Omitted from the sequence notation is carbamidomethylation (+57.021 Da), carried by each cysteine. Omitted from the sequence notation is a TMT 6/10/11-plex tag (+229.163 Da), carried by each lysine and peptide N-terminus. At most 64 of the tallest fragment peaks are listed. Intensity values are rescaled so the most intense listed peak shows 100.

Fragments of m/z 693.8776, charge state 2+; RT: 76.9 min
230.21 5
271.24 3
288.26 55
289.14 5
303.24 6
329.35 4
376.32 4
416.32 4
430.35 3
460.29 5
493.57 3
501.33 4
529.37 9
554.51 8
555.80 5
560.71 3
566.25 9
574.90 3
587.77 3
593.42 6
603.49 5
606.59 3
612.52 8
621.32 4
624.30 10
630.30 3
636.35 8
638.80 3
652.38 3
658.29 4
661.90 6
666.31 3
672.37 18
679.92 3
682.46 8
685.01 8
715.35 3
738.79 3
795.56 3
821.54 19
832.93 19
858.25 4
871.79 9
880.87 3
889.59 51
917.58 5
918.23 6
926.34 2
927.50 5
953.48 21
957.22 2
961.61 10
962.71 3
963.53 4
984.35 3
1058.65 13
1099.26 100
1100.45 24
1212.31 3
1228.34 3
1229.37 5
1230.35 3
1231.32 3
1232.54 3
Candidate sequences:
- VTVYEYDIR: secure, 99%
Molecular formula: C61[13C]4H100N13[15N]O19
Monoisotopic mass: 1385.7394 Da
Error: +0.9 ppm
Matched intensity: 44%
Cleavages seen: 5 of 8
Source protein: Kelch repeat and BTB domain-containing protein 6 (KBTBD6, Q86V97)
Position in protein: 583-591
Species: Homo sapiens
Residues whose order the peaks leave open: Y4-E5, Y6-D7, I8-R9
Annotated peaks:
* 288.26 = y2
* 566.25 = y4
* 1058.65 = y8
* 329.35 = b1
* 430.35 = b2
* 529.37 = b3
* 821.54 = b5
* 1099.26 = b7
* 271.24 = y2-NH3
* 501.33 = a3
* 685.01 = precursor-H2O(2+)
* 1100.45 = b7 iso1

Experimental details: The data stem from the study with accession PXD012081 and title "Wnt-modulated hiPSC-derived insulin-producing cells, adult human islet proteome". The material is from Homo sapiens. The sample: run type: fraction series; material: hiPSC-derived pancreatic endocrine cells and adult pancreatic islets (mixed in TMT pool); extract: basic pH reversed-phase peptide fraction. Proteins were proteolysed with trypsin. Spectra from Orbitrap Fusion, fragmentation method CID. Fragment masses are of low resolution, good to about 0.5 m/z.